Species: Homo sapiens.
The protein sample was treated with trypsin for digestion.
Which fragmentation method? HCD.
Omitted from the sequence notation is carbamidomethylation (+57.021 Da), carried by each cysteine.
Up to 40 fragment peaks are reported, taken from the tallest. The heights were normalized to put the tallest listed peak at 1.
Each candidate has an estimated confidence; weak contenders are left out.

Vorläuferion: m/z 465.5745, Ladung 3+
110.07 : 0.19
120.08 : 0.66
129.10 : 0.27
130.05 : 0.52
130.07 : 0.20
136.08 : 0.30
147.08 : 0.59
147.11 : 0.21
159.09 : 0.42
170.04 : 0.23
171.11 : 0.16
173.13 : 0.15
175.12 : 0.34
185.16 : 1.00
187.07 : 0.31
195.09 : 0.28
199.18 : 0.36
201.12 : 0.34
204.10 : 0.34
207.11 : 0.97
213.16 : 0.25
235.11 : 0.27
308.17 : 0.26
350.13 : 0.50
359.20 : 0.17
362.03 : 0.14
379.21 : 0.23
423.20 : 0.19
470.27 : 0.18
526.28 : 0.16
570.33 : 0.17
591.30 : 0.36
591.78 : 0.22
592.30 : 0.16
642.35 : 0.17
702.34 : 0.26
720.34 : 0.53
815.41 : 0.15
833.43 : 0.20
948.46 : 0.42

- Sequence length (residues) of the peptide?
  Residue count: 12.

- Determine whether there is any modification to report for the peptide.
  No modifications to list.

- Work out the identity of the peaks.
  120.08 immonium F, 129.10 y1-H2O, 147.11 y1, 185.16 a2, 213.16 b2, 350.13 int(SFD), 591.30 y5, 591.78 y10++, 702.34 y6-H2O, 720.34 y6, 815.41 y7-H2O, 833.43 y7, 948.46 y8

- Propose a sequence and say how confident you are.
    VLSFDIECAGRK, probability 99%